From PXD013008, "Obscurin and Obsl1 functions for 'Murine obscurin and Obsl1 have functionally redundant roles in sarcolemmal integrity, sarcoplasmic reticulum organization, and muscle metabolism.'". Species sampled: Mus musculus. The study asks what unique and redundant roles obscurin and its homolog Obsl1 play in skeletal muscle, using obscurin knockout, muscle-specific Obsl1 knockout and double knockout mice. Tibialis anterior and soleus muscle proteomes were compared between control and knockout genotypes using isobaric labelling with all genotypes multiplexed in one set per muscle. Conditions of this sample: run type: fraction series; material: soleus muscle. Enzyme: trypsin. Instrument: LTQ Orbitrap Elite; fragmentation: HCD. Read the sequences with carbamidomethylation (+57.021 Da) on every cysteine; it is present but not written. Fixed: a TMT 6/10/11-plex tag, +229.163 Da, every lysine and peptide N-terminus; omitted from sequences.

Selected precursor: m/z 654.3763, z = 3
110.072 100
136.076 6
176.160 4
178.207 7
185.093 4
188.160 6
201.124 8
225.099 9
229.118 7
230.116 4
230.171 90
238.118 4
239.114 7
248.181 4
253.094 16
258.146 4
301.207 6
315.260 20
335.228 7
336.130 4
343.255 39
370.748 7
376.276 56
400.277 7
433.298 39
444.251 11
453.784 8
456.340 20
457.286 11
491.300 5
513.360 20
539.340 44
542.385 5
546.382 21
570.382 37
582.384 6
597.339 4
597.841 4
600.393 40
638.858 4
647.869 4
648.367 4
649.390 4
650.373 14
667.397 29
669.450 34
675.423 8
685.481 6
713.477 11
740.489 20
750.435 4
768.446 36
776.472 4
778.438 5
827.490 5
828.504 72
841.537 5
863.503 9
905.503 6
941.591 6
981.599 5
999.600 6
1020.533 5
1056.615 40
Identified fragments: 376.276 is y1 +K, 539.340 is y2 +Y, 667.397 is y3 +Q, 768.446 is y4 +T, 905.503 is y5 +H, 1020.533 is y6 +D, 343.255 is b1 +L, 456.340 is b2 +L, 513.360 is b3 +G, 600.393 is b4 +S, 713.477 is b5 +I, 828.504 is b6 +D, 941.591 is b7 +I, 1056.615 is b8 +D, 597.339 is b9^2+ +H, 647.869 is b10^2+ +T, 649.390 is y3-H2O, 650.373 is y3-NH3, 750.435 is y4-H2O, 444.251 is y5-H2O^2+, 582.384 is b4-H2O, 638.858 is b10-H2O^2+, 315.260 is a1, 685.481 is a5, 648.367 is precursor-H2O^3+, 201.124 is int SI, 225.099 is int DH-CO, 229.118 is int ID, 230.116 is int TQ, 239.114 is int HT, 253.094 is int DH, 258.146 is int LGS, 110.072 is H immonium, 136.076 is Y immonium, 230.171 is tag ion, 597.841 is b9^2+ iso1
Proposed peptide: LLGSIDIDHTQYK
Confidence: confident, 99%
Runners-up: none found
PTMs: only the fixed ones; Molecular formula: C83[13C]8H147N19[15N]2O26; Calculated monoisotopic mass: 1960.1035 Da; Mass error: +1.8 ppm; Share of listed intensity explained: 73%; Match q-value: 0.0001
Likely also present: AVGIVATTGVSTEIGK (3+), giving 400.277 is b2, 433.298 is y2, 546.382 is y3, 570.382 is b4, 669.450 is b5, 675.423 is y4, 740.489 is b6, 776.472 is y5, 841.537 is b7, 863.503 is y6, 999.600 is b9